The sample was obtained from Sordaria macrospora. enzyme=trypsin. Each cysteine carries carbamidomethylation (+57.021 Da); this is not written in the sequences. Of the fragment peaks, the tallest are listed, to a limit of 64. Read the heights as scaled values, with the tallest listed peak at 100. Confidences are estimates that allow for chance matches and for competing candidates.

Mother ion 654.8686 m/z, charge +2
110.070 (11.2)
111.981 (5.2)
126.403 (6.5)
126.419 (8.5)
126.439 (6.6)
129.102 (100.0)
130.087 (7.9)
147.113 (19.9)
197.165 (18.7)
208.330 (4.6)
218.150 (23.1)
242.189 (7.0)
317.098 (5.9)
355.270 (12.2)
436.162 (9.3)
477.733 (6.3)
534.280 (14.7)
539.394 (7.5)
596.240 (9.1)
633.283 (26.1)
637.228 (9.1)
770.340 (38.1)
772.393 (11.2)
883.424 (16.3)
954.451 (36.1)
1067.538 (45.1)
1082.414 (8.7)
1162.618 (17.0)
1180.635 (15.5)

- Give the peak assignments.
  110.07: immonium H | 129.10: y1-H2O | 130.09: y1-NH3 | 147.11: y1 | 218.15: y2 | 242.19: b2 | 355.27: b3 | 477.73: y9 2+ | 534.28: y10 2+ | 539.39: b5 | 633.28: y6 | 770.34: y7 | 883.42: y8 | 954.45: y9 | 1067.54: y10 | 1162.62: b11 | 1180.64: y11

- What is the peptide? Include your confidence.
  KLLALHNGDEAK
Certainty: near certain, 99%

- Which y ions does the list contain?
  y1, y2, y6, y7, y8, y9, y10 and y11.

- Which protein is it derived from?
  Uncharacterized protein (SMACR_03214, A0A8S8ZYW8), residues 400 to 411.